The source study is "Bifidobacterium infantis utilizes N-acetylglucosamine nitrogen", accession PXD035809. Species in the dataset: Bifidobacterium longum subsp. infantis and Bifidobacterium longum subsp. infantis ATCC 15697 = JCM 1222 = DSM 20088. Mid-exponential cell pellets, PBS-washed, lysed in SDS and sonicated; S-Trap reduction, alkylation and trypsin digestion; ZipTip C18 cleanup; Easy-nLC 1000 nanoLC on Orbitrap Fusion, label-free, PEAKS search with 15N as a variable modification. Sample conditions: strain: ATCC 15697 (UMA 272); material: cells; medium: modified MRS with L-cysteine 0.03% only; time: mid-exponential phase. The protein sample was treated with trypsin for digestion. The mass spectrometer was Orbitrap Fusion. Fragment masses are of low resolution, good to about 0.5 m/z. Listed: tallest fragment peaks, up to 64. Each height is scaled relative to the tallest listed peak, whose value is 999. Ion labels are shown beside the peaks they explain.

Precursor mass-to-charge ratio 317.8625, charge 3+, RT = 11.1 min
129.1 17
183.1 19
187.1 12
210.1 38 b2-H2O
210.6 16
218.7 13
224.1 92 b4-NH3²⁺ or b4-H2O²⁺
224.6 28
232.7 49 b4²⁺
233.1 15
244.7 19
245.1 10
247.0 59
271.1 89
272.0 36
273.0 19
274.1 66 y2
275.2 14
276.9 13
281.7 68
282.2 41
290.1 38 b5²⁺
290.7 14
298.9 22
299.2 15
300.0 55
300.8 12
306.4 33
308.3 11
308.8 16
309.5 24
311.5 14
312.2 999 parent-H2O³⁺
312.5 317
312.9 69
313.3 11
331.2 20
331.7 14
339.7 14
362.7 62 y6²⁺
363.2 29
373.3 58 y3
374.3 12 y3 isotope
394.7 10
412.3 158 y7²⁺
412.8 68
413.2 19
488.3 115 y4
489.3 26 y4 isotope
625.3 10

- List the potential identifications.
  KVVHDVVR (prob. 0.99)

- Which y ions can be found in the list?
  y2, y3, y4, y6 and y7.

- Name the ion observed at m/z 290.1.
  At m/z 290.1 the ion is b5²⁺, which denotes the first 5 residues (KVVHD), charge 2+.

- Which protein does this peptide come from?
  Single-stranded nucleic acid binding R3H domain protein (Blon_2495, B7GPF4, Bifidobacterium longum), residues 133 to 140.

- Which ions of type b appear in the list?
  b4 and b5.